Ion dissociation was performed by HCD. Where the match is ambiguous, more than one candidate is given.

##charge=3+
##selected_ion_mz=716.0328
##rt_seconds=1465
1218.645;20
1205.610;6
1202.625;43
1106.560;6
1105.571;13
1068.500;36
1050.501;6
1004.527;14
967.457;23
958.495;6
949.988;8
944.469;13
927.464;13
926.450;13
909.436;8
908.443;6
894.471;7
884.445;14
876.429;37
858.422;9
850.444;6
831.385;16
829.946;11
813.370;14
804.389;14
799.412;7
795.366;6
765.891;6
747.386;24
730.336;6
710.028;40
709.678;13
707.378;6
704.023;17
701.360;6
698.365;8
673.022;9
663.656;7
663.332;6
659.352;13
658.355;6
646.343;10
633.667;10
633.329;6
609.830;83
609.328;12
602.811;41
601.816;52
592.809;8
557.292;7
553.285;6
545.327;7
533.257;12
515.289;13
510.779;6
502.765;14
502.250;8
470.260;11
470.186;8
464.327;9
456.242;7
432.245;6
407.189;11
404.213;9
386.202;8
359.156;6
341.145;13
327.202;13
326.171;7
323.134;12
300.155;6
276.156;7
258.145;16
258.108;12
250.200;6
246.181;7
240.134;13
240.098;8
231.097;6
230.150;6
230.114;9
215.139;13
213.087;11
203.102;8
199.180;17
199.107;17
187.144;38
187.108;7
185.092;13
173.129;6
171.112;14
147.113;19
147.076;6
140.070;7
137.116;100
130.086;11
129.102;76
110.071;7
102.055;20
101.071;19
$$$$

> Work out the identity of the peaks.
147.113 [y1+ +K]; 276.156 [y2+ +E]; 404.213 [y3+ +Q]; 533.257 [y4+ +E]; 646.343 [y5+ +I]; 747.386 [y6+ +T]; 876.429 [y7+ +E]; 1004.527 [y8+ +K]; 502.765 [y8++]; 1105.571 [y9+ +T]; 553.285 [y9++]; 1202.625 [y10+ +P]; 601.816 [y10++]; 658.355 [y11++ +L]; 829.946 [y14++ +KNT]; 894.471 [y15++ +E]; 958.495 [y16++ +Q]; 673.022 [y17+++ +T]; 231.097 [b2+ +ET]; 359.156 [b3+ +Q]; 730.336 [b6+ +EKN]; 831.385 [b7+ +T]; 944.469 [b8+ +L]; 129.102 [y1-H2O+]; 130.086 [y1-NH3+]; 258.145 [y2-H2O+]; 386.202 [y3-H2O+]; 858.422 [y7-H2O+]; 592.809 [y10-H2O++]; 949.988 [y16-NH3++]; 213.087 [b2-H2O+]; 341.145 [b3-H2O+]; 470.186 [b4-H2O+]; 813.370 [b7-H2O+]; 407.189 [b7-H2O++]; 926.450 [b8-H2O+]; 927.464 [b16-NH3++]; 102.055 [a1+]; 203.102 [a2+]; 710.028 [p-H2O+++]; 327.202 [internal PTK]; 456.242 [internal PTKE]; 557.292 [internal PTKET]; 101.071 [immonium Q]

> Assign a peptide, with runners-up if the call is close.
ETQEKNTLPTKETIEQEK [secure, 99%]